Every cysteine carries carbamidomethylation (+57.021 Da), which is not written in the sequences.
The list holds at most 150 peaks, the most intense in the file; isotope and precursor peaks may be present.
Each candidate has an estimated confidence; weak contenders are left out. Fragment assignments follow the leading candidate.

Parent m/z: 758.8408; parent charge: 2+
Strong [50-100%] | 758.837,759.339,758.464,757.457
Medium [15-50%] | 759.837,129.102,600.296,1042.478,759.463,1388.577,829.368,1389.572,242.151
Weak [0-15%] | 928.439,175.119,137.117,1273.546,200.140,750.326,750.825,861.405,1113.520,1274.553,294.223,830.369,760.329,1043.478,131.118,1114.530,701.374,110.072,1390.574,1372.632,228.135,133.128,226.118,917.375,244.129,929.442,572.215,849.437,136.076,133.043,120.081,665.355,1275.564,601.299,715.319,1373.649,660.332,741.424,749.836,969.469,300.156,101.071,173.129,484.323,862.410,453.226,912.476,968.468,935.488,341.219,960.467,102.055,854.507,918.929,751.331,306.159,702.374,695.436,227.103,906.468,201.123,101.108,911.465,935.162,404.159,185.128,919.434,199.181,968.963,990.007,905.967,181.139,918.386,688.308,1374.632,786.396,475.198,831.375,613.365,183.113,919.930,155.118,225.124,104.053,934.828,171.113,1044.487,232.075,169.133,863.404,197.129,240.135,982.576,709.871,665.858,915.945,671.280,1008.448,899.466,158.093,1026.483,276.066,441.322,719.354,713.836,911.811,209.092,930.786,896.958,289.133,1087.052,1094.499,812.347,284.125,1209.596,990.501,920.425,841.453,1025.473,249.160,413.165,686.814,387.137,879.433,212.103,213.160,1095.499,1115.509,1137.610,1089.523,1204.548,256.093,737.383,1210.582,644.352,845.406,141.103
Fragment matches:
175.119 → y1 +R
306.159 → y2 +M
453.226 → y3 +F
600.296 → y4 +F
715.319 → y5 +D
829.368 → y6 +N
928.439 → y7 +V
1042.478 → y8 +N
1113.520 → y9 +A
1273.546 → y10 +C
1388.577 → y11 +D
244.129 → b2 +KD
404.159 → b3 +C
475.198 → b4 +A
688.308 → b6 +NV
917.375 → b8 +ND
158.093 → y1-NH3
289.133 → y2-NH3
812.347 → y6-NH3
226.118 → b2-H2O
227.103 → b2-NH3
387.137 → b3-NH3
572.215 → b5-NH3
671.280 → b6-NH3
101.108 → a1
749.836 → prec-H2O++
750.326 → prec-NH3++
758.837 → prec++
232.075 → internal CA
276.066 → internal DC
104.053 → immonium M
120.081 → immonium F
133.043 → immonium C(cam)
601.299 → y4 isotope
750.825 → prec-NH3++ isotope
751.331 → prec-NH3++ 2nd isotope
759.339 → prec++ isotope
759.837 → prec++ 2nd isotope
830.369 → y6 isotope
831.375 → y6 2nd isotope
918.386 → b8 isotope
929.442 → y7 isotope
1043.478 → y8 isotope
1044.487 → y8 2nd isotope
1114.530 → y9 isotope
1274.553 → y10 isotope
1275.564 → y10 2nd isotope
1389.572 → y11 isotope
1390.574 → y11 2nd isotope
Peptide: KDCANVNDFFMR
Probability: 99%
PTMs: only the fixed ones
Elemental formula: C64H97N19O20S2
Mass error: +4.7 ppm
Backbone bonds with an ion: 11 of 11
From protein: Serine/threonine-protein kinase RIO1 (RIOK1, Q9BRS2)
Measured neutral mass: 1515.667 Da
Order not fixed by the main ion series: none

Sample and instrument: The material is from Homo sapiens. The digesting enzyme was trypsin. The technique used to fragment the peptides was HCD.